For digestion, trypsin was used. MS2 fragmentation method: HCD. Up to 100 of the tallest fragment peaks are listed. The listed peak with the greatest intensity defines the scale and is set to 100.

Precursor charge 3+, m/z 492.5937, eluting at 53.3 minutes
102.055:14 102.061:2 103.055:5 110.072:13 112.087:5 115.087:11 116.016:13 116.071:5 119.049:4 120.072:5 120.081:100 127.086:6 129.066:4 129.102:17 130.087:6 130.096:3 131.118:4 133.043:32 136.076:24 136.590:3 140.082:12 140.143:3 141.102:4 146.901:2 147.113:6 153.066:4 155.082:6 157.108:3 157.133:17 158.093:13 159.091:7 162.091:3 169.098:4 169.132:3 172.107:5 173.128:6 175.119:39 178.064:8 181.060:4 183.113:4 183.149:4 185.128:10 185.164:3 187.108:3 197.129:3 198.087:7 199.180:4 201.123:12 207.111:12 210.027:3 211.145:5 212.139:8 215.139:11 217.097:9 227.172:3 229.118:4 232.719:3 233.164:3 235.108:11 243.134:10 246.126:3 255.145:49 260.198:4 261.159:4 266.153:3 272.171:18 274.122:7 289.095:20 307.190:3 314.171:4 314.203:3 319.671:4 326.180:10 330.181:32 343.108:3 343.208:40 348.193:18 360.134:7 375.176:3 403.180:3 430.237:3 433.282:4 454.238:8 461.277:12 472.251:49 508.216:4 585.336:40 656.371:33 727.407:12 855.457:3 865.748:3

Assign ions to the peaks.
mz,ion
175.119,y1 +R
272.171,y2 +P
136.590,y2 2+
343.208,y3 +A
172.107,y3 2+
472.251,y4 +E
585.336,y5 +L
656.371,y6 +A
727.407,y7 +A
855.457,y8 +Q
235.108,b2 +FS
348.193,b3 +L
461.277,b4 +L
157.108,y1-H2O
158.093,y1-NH3
255.145,y2-NH3
326.180,y3-NH3
454.238,y4-H2O
217.097,b2-H2O
330.181,b3-H2O
207.111,a2
433.282,a4
141.102,internal AP-CO
157.133,internal AL-CO
169.098,internal AP
173.128,internal SL-CO
183.113,internal SL-H2O
185.128,internal AL
201.123,internal SL
215.139,internal LE-CO
243.134,internal LE
246.126,internal LC[Carbamidomethyl]-CO
274.122,internal LC[Carbamidomethyl]
289.095,internal C[Carbamidomethyl]Q
314.171,internal ALE
360.134,internal C[Carbamidomethyl]QA
102.055,imm(E)
112.087,imm(R-NH3)
120.081,imm(F)
133.043,imm(C(cam))

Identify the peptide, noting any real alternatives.
FSLLC[Carbamidomethyl]QAALEAPR
Certainty: 99%

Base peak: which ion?
The annotation at m/z 120.081 is imm(F), which stands for the immonium ion of phenylalanine.

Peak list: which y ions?
y1, y2, y3, y4, y5, y6, y7 and y8.

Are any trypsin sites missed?
None present.